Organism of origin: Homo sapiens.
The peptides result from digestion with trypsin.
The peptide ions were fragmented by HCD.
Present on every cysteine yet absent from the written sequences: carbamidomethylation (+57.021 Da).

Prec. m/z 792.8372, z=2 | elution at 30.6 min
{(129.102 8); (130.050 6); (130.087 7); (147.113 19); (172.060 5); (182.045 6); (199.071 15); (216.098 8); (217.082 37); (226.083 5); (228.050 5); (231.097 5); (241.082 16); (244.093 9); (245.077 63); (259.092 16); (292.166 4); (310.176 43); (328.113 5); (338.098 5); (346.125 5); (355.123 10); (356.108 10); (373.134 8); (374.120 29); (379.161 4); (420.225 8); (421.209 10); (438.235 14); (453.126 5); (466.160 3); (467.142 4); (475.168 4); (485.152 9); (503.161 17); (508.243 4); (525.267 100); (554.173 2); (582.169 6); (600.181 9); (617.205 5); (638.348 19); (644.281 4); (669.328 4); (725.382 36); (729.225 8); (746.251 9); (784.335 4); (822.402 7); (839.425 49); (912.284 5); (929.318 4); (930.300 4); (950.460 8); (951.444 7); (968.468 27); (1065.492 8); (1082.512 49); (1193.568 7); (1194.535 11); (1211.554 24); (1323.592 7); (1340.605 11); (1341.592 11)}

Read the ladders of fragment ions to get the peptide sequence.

Neutral precursor mass: 1583.660 Da, from m/z 792.8372 at charge 2+.

We read the y series from the C-terminus, starting from water plus a proton (19.018):
y1 147.113: +128.095 = K
y2 310.176: +163.063 = Y
y3 438.235: +128.059 = Q
y4 525.267: +87.032 = S
y5 638.348: +113.081 = L/I
y6 725.382: +87.034 = S
y7 839.425: +114.043 = N
y8 968.468: +129.043 = E
y9 1082.512: +114.044 = N
y10 1211.554: +129.042 = E
y11 1340.605: +129.051 = E
Remaining mass between the last y ion and MH+: 244.06 = a gap that fits D + E (order open)

Here is the b series, read from the N-terminus and starting from a proton (1.007):
b2 245.077: +244.070 = a gap that fits D + E, or M(+15.99) + P (order open)
b3 374.120: +129.043 = E
b4 503.161: +129.041 = E
b5 617.205: +114.044 = N
b6 746.251: +129.046 = E

What the steps support is [244.070]EENENSLSQYK; they leave the rest open. Read L as L or I.

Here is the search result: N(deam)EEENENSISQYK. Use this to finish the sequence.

244.070 = N(deam)E (calculated 244.070)
Peptide mass: 1583.659 Da (calculated).

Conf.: 0.99
Peak assignments: 129.102 [y1-H2O]; 130.087 [y1-NH3]; 147.113 [y1]; 216.098 [internal-SQ]; 217.082 [a2]; 226.083 [internal-EN-H2O]; 228.050 [b2-NH3]; 231.097 [internal-EE-CO]; 241.082 [internal-EE-H2O]; 244.093 [internal-EN]; 245.077 [b2]; 259.092 [internal-EE]; 292.166 [y2-H2O]; 310.176 [y2]; 346.125 [a3]; 355.123 [internal-EEN-H2O]; 356.108 [b3-H2O]; 373.134 [internal-EEN]; 374.120 [b3]; 379.161 [internal-SQY]; 420.225 [y3-H2O]; 421.209 [y3-NH3]; 438.235 [y3]; 475.168 [a4]; 485.152 [b4-H2O]; 503.161 [b4]; 508.243 [y4-NH3]; 525.267 [y4]; 600.181 [b5-NH3]; 617.205 [b5]; 638.348 [y5]; 725.382 [y6]; 729.225 [b6-NH3]; 746.251 [b6]; 822.402 [y7-NH3]; 839.425 [y7]; 929.318 [b8-H2O]; 930.300 [b8-NH3]; 950.460 [y8-H2O]; 951.444 [y8-NH3]; 968.468 [y8]; 1065.492 [y9-NH3]; 1082.512 [y9]; 1194.535 [y10-NH3]; 1211.554 [y10]; 1340.605 [y11]